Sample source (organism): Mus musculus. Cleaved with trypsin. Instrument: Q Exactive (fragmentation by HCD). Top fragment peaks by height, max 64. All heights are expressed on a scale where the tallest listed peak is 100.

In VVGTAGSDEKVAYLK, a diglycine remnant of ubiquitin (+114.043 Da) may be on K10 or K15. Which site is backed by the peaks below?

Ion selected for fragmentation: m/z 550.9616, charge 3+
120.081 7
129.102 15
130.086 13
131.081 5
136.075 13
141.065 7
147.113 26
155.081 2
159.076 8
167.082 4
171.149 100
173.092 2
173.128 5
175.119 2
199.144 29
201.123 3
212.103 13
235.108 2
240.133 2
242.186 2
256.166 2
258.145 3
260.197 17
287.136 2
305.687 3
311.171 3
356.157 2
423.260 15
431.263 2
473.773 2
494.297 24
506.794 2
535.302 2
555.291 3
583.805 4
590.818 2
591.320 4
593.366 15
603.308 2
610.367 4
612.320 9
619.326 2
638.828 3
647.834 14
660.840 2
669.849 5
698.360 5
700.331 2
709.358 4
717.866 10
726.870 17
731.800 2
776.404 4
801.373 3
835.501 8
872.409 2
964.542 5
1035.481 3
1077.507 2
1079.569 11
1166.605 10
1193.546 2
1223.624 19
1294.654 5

K10 fits y1 at 147.113, y2 at 260.197 and y4 at 494.297; the alternative, K15, fails to. The modification is located at K10, i.e. VVGTAGSDEK[GG]VAYLK.

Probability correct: 0.99
Fragment annotation:
* 147.113 = y1
* 260.197 = y2
* 423.260 = y3
* 494.297 = y4
* 593.366 = y5
* 835.501 = y6
* 964.542 = y7
* 1079.569 = y8
* 1166.605 = y9
* 583.805 = y9^2
* 1223.624 = y10
* 612.320 = y10^2
* 1294.654 = y11
* 647.834 = y11^2
* 698.360 = y12^2
* 726.870 = y13^2
* 776.404 = y14^2
* 199.144 = b2
* 256.166 = b3
* 129.102 = y1-H2O
* 130.086 = y1-NH3
* 242.186 = y2-H2O
* 473.773 = y7-H2O^2
* 603.308 = y10-H2O^2
* 638.828 = y11-H2O^2
* 717.866 = y13-H2O^2
* 171.149 = a2
* 131.081 = internal GT-CO
* 141.065 = internal GT-H2O
* 155.081 = internal TA-H2O
* 159.076 = internal GT
* 173.092 = internal TA
* 235.108 = internal AY
* 240.133 = internal VGT-H2O
* 258.145 = internal VGT
* 287.136 = internal GTAG
* 136.075 = immonium Y